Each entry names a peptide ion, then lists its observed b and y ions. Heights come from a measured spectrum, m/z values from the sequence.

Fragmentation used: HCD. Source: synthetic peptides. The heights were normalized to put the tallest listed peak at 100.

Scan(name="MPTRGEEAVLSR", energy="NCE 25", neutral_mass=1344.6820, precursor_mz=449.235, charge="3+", peak_list=[(175.119, 1, "y1"), (188.121, 1, "y3++"), (229.101, 1, "b2"), (237.655, 1, "y4++"), (262.151, 2, "y2"), (336.660, 1, "b6++"), (375.235, 7, "y3"), (401.182, 1, "b7++"), (430.727, 1, "y8++"), (436.700, 1, "b8++"), (474.303, 4, "y4"), (486.234, 1, "b9++"), (542.776, 1, "b10++"), (543.271, 1, "b5"), (545.341, 3, "y5"), (559.302, 10, "y10++"), (607.828, 100, "y11++"), (672.313, 1, "b6"), (674.383, 1, "y6"), (801.356, 1, "b7"), (860.447, 1, "y8"), (872.393, 3, "b8"), (971.461, 1, "b9")])

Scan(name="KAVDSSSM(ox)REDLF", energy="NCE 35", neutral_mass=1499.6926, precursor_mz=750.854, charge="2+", peak_list=[(166.086, 34, "y1"), (200.139, 75, "b2"), (279.170, 12, "y2"), (299.208, 76, "b3"), (414.235, 68, "b4"), (457.208, 8, "y7++"), (501.267, 11, "b5"), (554.259, 4, "b10++"), (588.299, 9, "b6"), (611.772, 100, "b11++"), (668.314, 28, "b12++"), (675.331, 7, "b7"), (679.341, 17, "y5"), (826.376, 7, "y6"), (913.408, 16, "y7"), (1000.440, 18, "y8"), (1087.472, 44, "y9"), (1202.499, 40, "y10"), (1301.568, 28, "y11"), (1372.605, 20, "y12")])

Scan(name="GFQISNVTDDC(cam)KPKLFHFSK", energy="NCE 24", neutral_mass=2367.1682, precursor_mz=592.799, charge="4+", peak_list=[(147.113, 15, "y1"), (205.097, 42, "b2"), (333.156, 52, "b3"), (381.213, 6, "y3"), (446.240, 9, "b4"), (541.605, 15, "y13+++"), (568.619, 34, "b15+++"), (574.628, 51, "y14+++"), (612.642, 23, "y15+++"), (641.652, 100, "y16+++"), (646.353, 8, "y10++"), (679.347, 97, "y17+++"), (703.866, 10, "y11++"), (722.033, 62, "y18+++"), (761.380, 36, "y12++"), (811.903, 77, "y13++"), (861.438, 17, "y14++"), (918.459, 11, "y15++"), (961.975, 30, "y16++"), (962.458, 32, "b9")])

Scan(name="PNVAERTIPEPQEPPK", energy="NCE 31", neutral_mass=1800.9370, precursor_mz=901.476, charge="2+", peak_list=[(147.113, 9, "y1"), (212.103, 6, "b2"), (244.166, 26, "y2"), (341.218, 100, "y3"), (441.246, 2, "b8++"), (470.261, 5, "y4"), (602.820, 2, "b11++"), (667.352, 2, "b6"), (695.372, 14, "y6"), (731.370, 3, "b13++"), (768.400, 4, "b7"), (881.484, 19, "b8"), (921.468, 9, "y8"), (1107.579, 38, "b10"), (1332.691, 10, "b12"), (1461.733, 60, "b13")])

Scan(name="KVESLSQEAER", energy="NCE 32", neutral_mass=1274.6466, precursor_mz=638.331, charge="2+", peak_list=[(175.119, 22, "y1"), (228.171, 15, "b2"), (304.162, 2, "y2"), (357.213, 11, "b3"), (375.199, 12, "y3"), (416.712, 1, "y7++"), (444.245, 3, "b4"), (451.235, 1, "b8++"), (504.241, 7, "y4"), (557.329, 7, "b5"), (632.300, 11, "y5"), (644.361, 2, "b6"), (719.332, 49, "y6"), (772.420, 1, "b7"), (832.416, 19, "y7"), (901.463, 5, "b8"), (919.448, 47, "y8"), (972.500, 2, "b9"), (1048.491, 100, "y9"), (1101.542, 4, "b10"), (1147.559, 45, "y10")])

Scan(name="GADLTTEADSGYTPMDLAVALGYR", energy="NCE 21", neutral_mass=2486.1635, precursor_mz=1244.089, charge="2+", peak_list=[(175.119, 9, "y1"), (244.093, 3, "b3"), (338.182, 8, "y2"), (357.177, 3, "b4"), (395.204, 56, "y3"), (458.225, 11, "b5"), (508.288, 24, "y4"), (559.272, 5, "b6"), (579.325, 62, "y5"), (678.393, 22, "y6"), (688.315, 14, "b7"), (749.430, 19, "y7"), (759.352, 18, "b8"), (862.515, 9, "y8"), (874.379, 18, "b9"), (961.411, 17, "b10"), (977.541, 8, "y9"), (1015.480, 4, "y19++"), (1018.432, 10, "b11"), (1066.004, 3, "y20++"), (1122.546, 3, "y21++"), (1181.496, 28, "b12"), (1205.635, 100, "y11"), (1282.543, 44, "b13"), (1306.682, 54, "y12"), (1469.746, 12, "y13"), (1510.637, 2, "b15"), (1526.767, 20, "y14"), (1613.799, 15, "y15"), (1625.664, 4, "b16"), (1728.826, 14, "y16"), (1738.748, 5, "b17"), (1799.863, 16, "y17"), (1809.785, 5, "b18"), (1908.853, 11, "b19"), (1928.906, 4, "y18"), (1979.890, 4, "b20")])

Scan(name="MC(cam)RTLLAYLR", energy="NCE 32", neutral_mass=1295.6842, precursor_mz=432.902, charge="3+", peak_list=[(175.119, 31, "y1"), (224.593, 2, "b3++"), (226.137, 2, "y3++"), (261.655, 1, "y4++"), (275.117, 10, "b4++"), (288.203, 18, "y2"), (292.078, 1, "b2"), (331.659, 3, "b5++"), (423.720, 1, "b7++"), (448.180, 7, "b3"), (451.266, 44, "y3"), (522.303, 100, "y4"), (549.227, 21, "b4"), (583.329, 74, "y9++"), (635.388, 37, "y5"), (662.311, 39, "b5"), (748.472, 3, "y6"), (775.395, 7, "b6"), (846.432, 4, "b7"), (849.519, 4, "y7")])

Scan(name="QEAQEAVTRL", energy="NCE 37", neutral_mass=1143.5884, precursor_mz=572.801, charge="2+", peak_list=[(132.102, 2, "y1"), (258.108, 30, "b2"), (288.203, 12, "y2"), (329.146, 38, "b3"), (389.251, 42, "y3"), (457.204, 1, "b4"), (488.319, 40, "y4"), (507.254, 41, "b9++"), (559.356, 98, "y5"), (688.399, 92, "y6"), (816.457, 48, "y7"), (887.495, 100, "y8"), (1016.537, 19, "y9")])

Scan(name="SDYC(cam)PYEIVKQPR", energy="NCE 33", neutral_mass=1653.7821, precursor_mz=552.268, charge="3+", peak_list=[(175.119, 3, "y1"), (203.066, 16, "b2"), (264.666, 1, "y4++"), (272.172, 9, "y2"), (314.200, 2, "y5++"), (366.130, 6, "b3"), (370.742, 2, "y6++"), (400.230, 10, "y3"), (435.264, 7, "y7++"), (516.795, 15, "y8++"), (526.160, 1, "b4"), (528.325, 19, "y4"), (565.322, 100, "y9++"), (627.394, 23, "y5"), (628.287, 1, "b10++"), (645.337, 35, "y10++"), (726.869, 6, "y11++"), (740.478, 19, "y6"), (784.382, 2, "y12++"), (869.520, 19, "y7"), (915.319, 1, "b7"), (1032.584, 9, "y8"), (1129.636, 16, "y9")])

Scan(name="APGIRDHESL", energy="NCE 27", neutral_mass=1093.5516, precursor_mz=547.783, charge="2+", peak_list=[(110.071, 1, "immonium H"), (132.102, 7, "y1"), (169.097, 8, "b2"), (219.134, 16, "y2"), (226.119, 3, "b3"), (339.203, 3, "b4"), (348.177, 4, "y3"), (374.198, 18, "b7++"), (438.720, 100, "b8++"), (463.738, 14, "y8++"), (482.236, 92, "b9++"), (485.235, 6, "y4"), (495.304, 2, "b5"), (512.265, 92, "y9++"), (600.262, 2, "y5"), (610.331, 10, "b6"), (747.390, 31, "b7"), (756.363, 8, "y6"), (869.448, 2, "y7"), (876.432, 15, "b8"), (926.469, 32, "y8"), (1023.522, 5, "y9")])

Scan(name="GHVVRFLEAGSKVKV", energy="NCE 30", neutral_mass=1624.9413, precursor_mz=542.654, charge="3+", peak_list=[(118.086, 10, "y1"), (195.088, 100, "b2"), (246.181, 32, "y2"), (294.156, 24, "b3"), (345.250, 7, "y3"), (405.243, 16, "b7++"), (469.764, 23, "b8++"), (505.283, 19, "b9++"), (533.793, 18, "b10++"), (641.357, 15, "b12++"), (666.904, 54, "y12++"), (688.435, 17, "y7"), (690.891, 25, "b13++"), (716.438, 100, "y13++"), (938.521, 13, "b8")])

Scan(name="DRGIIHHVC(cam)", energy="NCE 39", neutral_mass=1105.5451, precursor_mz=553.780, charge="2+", peak_list=[(179.048, 23, "y1"), (272.135, 4, "b2"), (278.117, 8, "y2"), (329.157, 3, "b3"), (346.696, 7, "b6++"), (415.176, 9, "y3"), (415.225, 18, "b7++"), (418.216, 1, "y7++"), (442.241, 7, "b4"), (464.759, 2, "b8++"), (496.266, 2, "y8++"), (552.235, 2, "y4"), (555.325, 18, "b5"), (692.384, 100, "b6"), (829.443, 4, "b7"), (835.424, 1, "y7")])

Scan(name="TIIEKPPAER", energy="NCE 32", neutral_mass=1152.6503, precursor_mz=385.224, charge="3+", peak_list=[(175.119, 37, "y1"), (215.139, 21, "b2"), (236.629, 2, "y4++"), (285.156, 23, "y5++"), (304.162, 1, "y2"), (349.203, 5, "y6++"), (375.199, 3, "y3"), (470.267, 2, "y8++"), (472.251, 31, "y4"), (569.304, 100, "y5"), (682.413, 1, "b6"), (697.399, 17, "y6"), (826.442, 8, "y7")])